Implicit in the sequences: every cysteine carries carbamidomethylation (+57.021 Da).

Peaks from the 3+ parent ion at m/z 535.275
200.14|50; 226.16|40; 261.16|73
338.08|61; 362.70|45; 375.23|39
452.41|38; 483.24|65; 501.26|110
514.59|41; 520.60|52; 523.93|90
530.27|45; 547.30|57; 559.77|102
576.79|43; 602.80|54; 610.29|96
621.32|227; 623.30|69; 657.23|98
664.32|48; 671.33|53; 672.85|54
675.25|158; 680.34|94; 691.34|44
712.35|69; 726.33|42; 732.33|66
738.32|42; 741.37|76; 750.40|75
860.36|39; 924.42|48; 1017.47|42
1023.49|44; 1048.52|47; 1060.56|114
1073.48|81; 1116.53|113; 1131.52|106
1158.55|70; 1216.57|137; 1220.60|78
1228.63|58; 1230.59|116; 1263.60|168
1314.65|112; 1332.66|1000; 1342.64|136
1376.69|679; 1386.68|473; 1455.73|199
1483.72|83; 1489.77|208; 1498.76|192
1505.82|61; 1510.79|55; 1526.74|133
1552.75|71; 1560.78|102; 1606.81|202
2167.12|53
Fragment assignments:
1060.56: y9
1220.60: y10
1376.69: y11
1489.77: y12
559.77: b9^2
610.29: b10^2
1332.66: b11
680.34: y11-NH3^2
1314.65: b11-H2O
200.14: a2
Proposed peptide: NLRCIFCGPTLPR, uncertain, 50%; alternatively LMEEDELPSWIIK picked at isotope +1, outside chance, 5%
Precursor neutral mass: 1602.803 Da

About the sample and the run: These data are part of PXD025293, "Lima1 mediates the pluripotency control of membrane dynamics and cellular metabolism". In terms of species, the sample is from Mus musculus. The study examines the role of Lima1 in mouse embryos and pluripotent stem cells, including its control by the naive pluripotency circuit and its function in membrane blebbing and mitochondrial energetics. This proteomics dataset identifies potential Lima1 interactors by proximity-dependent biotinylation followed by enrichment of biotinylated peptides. Proximity-biotinylated lysates (1 mg) digested with LysC/trypsin; biotinylated peptides enriched with anti-biotin antibody beads; C18 Stage tips; nanoElute C18 90 min gradient; timsTOF Pro positive mode PASEF. Sample conditions: treatment: proximity-dependent biotinylation of Lima1 interactors; extract: anti-biotin antibody enrichment of biotinylated peptides. Protein digestion was performed with trypsin. Data were collected on timsTOF Pro. These are deconvoluted peaks, so an ion of higher charge, the precursor included, can appear at its 1+ m/z.